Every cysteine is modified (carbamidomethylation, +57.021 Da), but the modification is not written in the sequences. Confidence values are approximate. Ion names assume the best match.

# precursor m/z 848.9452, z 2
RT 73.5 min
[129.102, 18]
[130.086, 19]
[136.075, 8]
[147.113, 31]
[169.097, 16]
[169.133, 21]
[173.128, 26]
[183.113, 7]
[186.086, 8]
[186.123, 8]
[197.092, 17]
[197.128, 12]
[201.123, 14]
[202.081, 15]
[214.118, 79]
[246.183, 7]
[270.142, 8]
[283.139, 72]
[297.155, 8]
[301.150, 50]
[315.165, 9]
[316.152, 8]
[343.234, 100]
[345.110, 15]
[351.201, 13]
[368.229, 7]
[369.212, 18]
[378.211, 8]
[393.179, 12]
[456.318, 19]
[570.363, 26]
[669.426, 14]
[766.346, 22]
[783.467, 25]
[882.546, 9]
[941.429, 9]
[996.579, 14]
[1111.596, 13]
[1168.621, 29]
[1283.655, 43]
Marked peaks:
147.113 → y1 +K
246.183 → y2 +V
343.234 → y3 +P
456.318 → y4 +L
570.363 → y5 +N
669.426 → y6 +V
783.467 → y7 +N
882.546 → y8 +V
996.579 → y9 +N
1111.596 → y10 +D
1168.621 → y11 +G
1283.655 → y12 +D
214.118 → b2 +VN
301.150 → b3 +S
129.102 → y1-H2O
130.086 → y1-NH3
197.092 → b2-NH3
283.139 → b3-H2O
186.123 → a2
169.133 → int PV-CO
173.128 → int SI-CO
183.113 → int SI-H2O
197.128 → int PV
201.123 → int SI
202.081 → int NS
297.155 → int NSI-H2O
315.165 → int NSI
316.152 → int SID
Suggested sequence: VNSIDGDNVNVNLPVK (confidence 99%)
Modified residues: none | Elemental formula: C72H121N21O26 | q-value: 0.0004 | Precursor neutral mass: 1695.876 Da

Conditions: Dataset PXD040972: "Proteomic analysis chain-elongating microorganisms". The peptides come from proteins digested with trypsin. Tandem mass spectra were obtained on Q Exactive by means of HCD fragmentation.